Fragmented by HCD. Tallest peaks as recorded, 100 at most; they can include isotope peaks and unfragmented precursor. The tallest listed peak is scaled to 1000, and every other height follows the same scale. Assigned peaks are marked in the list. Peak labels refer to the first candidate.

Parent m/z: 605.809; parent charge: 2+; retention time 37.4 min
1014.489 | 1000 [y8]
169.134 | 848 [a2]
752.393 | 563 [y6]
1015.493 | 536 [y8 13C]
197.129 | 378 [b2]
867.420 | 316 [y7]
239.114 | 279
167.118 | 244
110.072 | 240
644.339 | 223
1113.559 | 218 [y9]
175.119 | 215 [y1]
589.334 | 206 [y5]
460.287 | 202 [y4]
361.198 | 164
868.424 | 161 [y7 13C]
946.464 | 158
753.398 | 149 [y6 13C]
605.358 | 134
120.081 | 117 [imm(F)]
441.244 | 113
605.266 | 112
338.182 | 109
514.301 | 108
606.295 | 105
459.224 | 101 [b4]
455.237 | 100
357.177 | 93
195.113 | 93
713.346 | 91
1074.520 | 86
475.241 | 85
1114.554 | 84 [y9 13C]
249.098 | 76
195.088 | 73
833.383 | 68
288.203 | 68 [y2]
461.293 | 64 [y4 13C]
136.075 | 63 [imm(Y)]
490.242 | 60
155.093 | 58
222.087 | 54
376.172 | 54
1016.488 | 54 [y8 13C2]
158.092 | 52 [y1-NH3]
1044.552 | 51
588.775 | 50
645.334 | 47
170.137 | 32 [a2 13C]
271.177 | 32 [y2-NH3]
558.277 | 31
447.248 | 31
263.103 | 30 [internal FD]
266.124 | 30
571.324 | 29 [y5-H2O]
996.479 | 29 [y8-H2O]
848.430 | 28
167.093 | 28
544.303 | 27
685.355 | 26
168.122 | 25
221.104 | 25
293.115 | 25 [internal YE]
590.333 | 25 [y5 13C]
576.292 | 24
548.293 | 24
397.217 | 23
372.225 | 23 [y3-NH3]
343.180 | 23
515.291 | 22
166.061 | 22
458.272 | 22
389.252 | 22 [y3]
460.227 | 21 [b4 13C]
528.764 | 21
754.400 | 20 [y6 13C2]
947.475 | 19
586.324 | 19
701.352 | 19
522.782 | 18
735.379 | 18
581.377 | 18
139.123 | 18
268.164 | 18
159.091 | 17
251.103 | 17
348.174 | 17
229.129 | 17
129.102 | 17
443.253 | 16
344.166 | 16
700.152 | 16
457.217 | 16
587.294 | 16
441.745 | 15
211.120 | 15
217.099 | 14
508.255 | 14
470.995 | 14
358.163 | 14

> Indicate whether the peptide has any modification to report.
No, none to report.

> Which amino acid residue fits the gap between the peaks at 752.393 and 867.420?
Observed difference: 115.027. Matching residue: aspartate (D). Residue mass: 115.027.

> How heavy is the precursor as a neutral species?
1209.603 Da, where the mass equals 2 times (m/z − 1.00728).

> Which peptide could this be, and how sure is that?
PVFDYEATLR (prob. 99%)

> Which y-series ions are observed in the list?
y1, y2, y3, y4, y5, y6, y7, y8 and y9.

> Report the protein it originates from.
HLA class I histocompatibility antigen, alpha chain G (HLA-G, P17693), residues 217 to 226.

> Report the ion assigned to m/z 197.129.
The m/z 197.129 peak is b2, meaning the first 2 residues (PV), charge 1+.

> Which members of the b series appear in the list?
b2 and b4.